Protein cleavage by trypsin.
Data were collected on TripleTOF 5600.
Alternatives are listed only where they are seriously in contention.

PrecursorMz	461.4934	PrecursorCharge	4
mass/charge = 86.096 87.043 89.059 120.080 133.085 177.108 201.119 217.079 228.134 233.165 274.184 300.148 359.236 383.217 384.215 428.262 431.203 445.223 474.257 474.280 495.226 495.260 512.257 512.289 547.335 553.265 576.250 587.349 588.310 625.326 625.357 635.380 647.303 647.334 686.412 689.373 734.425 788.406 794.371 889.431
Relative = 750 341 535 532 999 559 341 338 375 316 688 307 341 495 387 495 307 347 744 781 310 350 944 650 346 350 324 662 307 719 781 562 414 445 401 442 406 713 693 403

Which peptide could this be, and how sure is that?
{"QVVQGLLSETYLEAHR": "99%"}

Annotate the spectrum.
{"512.26": "y4", "625.36": "b6", "86.10": "imm(L/I)", "788.41": "y6", "512.29": "b5", "383.22": "y3", "228.13": "b2", "495.26": "b5-NH3", "553.27": "y9²⁺", "445.22": "y7²⁺", "495.23": "y4-NH3"}